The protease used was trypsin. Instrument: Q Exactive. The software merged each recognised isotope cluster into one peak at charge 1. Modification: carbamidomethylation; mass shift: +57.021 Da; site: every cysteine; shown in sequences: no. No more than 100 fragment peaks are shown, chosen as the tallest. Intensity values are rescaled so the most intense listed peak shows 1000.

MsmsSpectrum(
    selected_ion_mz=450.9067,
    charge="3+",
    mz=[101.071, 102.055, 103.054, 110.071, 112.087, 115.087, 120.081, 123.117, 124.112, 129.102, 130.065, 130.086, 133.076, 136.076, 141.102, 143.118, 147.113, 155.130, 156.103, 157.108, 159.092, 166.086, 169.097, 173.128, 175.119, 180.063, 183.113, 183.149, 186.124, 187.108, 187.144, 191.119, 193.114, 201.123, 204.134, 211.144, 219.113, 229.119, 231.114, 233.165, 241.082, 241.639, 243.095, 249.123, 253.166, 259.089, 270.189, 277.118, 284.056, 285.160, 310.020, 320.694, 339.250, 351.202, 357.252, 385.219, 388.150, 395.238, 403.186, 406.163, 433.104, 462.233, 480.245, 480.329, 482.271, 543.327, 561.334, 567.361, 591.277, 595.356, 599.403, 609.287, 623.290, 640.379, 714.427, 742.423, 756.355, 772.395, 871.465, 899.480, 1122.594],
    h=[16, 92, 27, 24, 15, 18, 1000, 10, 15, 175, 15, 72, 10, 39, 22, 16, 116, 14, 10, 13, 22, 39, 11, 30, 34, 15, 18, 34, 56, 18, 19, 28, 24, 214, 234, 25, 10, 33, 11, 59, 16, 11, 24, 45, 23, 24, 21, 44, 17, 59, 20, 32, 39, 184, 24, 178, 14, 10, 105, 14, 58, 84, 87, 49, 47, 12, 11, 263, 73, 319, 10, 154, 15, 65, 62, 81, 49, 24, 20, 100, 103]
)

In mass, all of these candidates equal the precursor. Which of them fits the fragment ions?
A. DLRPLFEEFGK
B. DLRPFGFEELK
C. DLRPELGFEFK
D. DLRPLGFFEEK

Choice A (DLRPLFEEFGK).

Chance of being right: 0.99
Ion assignments: 102.055 -> imm(E), 112.087 -> imm(R-NH3), 120.081 -> imm(F), 129.102 -> y1-H2O, 130.086 -> y1-NH3, 147.113 -> y1, 183.149 -> int(PL-CO), 186.124 -> y2-H2O, 187.108 -> y2-NH3, 193.114 -> b3++, 201.123 -> a2, 204.134 -> y2, 211.144 -> int(PL), 229.119 -> b2, 241.639 -> b4++, 249.123 -> int(FE-CO), 277.118 -> int(FE), 351.202 -> y3, 385.219 -> b3, 388.150 -> int(FEE-H2O), 406.163 -> int(FEE), 462.233 -> y4-H2O, 480.245 -> y4, 480.329 -> int(LRPL), 482.271 -> b4, 567.361 -> a5, 591.277 -> y5-H2O, 595.356 -> b5, 609.287 -> y5, 714.427 -> a6, 742.423 -> b6, 756.355 -> y6, 871.465 -> b7, 1122.594 -> y9